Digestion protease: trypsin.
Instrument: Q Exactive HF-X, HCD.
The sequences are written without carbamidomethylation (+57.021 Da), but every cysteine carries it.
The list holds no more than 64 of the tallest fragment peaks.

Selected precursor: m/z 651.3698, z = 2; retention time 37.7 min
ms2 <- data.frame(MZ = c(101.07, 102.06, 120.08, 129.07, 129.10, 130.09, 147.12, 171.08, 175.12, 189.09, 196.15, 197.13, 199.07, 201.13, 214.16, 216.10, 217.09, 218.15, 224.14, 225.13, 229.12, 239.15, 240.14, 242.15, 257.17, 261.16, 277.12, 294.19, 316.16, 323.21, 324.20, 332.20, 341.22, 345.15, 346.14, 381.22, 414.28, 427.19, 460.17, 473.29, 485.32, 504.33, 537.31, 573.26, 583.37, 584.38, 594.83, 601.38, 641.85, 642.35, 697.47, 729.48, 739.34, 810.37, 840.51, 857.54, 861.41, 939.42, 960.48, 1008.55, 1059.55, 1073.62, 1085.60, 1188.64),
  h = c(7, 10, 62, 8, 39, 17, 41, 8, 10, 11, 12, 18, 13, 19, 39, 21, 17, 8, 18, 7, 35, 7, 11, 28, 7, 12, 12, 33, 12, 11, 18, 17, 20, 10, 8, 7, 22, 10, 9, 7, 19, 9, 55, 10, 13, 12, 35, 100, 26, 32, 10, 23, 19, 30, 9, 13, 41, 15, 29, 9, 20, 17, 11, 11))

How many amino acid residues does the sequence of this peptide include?
11 residues long.

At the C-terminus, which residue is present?
It is lysine (K).

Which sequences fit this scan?
IDSEQKPPLFK 99%

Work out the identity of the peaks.
y_1+ = 147.12, y_2+ = 294.19, y_4+ = 504.33, y_5+ = 601.38, y_6+ = 729.48, y_7+ = 857.54, y_9+ = 1073.62, y_9++ = 537.31, y_10+ = 1188.64, y_10++ = 594.83, b_2+ = 229.12, b_3+ = 316.16, b_5+ = 573.26, b_9+ = 1008.55, y_1-H2O+ = 129.10, y_1-NH3+ = 130.09, y_7-NH3+ = 840.51, b_4-H2O+ = 427.19, a_2+ = 201.13, int SE-CO = 189.09, int SE-H2O = 199.07, int SE = 217.09, int QK = 257.17, int KPP = 323.21, int SEQ = 345.15, int DSEQ = 460.17, immonium Q = 101.07, immonium E = 102.06, immonium F = 120.08
Another precursor seems to contribute: TNSNGEIVAPVAK (2+, m/z 650.36): b_2+ = 216.10, y_2+ = 218.15, y_4+ = 414.28, y_5+ = 485.32, y_6+ = 584.38, y_7+ = 697.47